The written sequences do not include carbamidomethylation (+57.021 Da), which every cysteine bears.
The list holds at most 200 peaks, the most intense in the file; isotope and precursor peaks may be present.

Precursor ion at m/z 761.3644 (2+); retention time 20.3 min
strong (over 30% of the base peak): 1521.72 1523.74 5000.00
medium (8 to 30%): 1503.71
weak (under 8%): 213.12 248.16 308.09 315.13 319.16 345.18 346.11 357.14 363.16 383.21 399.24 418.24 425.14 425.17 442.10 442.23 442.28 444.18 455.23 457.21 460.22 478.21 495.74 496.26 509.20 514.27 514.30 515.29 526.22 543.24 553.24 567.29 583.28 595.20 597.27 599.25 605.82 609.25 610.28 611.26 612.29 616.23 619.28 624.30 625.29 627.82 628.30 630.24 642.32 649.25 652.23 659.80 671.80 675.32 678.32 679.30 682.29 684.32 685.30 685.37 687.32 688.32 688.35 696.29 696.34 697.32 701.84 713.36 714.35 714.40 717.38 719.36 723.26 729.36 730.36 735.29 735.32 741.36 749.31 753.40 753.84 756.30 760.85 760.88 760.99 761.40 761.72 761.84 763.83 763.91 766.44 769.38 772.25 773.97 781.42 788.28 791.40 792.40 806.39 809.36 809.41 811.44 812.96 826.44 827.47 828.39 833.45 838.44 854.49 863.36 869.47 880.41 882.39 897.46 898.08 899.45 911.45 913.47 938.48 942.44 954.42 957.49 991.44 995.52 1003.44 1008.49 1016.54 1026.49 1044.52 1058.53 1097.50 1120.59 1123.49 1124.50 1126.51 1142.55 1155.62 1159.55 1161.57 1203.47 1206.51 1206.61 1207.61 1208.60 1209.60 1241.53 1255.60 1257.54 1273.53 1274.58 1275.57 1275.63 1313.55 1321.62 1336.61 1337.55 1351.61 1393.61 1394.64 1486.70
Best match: KGVNDQAISMDDTK (0.90)
Modified residues: none
Formula: C61H104N18O25S
Precursor mass error: +0.1 ppm
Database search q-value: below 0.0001
Assignments: [(1521.72, "p"), (826.44, "b8"), (696.29, "y6"), (496.26, "b5-H2O"), (809.36, "y7"), (880.41, "y8"), (624.30, "b6-H2O"), (1274.58, "b12"), (514.27, "b5"), (642.32, "b6"), (809.41, "b8-NH3"), (697.32, "y13²⁺"), (1393.61, "y13"), (913.47, "b9"), (1123.49, "y10"), (619.28, "y11²⁺"), (553.24, "y10-H2O²⁺"), (713.36, "b7"), (659.80, "y12-H2O²⁺"), (399.24, "b4"), (688.32, "b13²⁺"), (248.16, "y2"), (625.29, "b6-NH3"), (1159.55, "b11"), (1026.49, "b10-H2O"), (1044.52, "b10"), (679.30, "b13-H2O²⁺"), (478.21, "y4"), (685.37, "a7"), (696.34, "b7-NH3"), (1336.61, "y12"), (609.25, "y5"), (1257.54, "b12-NH3"), (345.18, "y3-H2O"), (991.44, "y9-NH3")]

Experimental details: This one is from Adineta vaga. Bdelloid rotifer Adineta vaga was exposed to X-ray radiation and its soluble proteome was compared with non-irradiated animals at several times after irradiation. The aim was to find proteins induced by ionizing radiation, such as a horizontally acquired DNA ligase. Conditions of this sample: material: whole animal soluble protein extract. The peptides result from digestion with trypsin. Spectrometer: timsTOF Pro.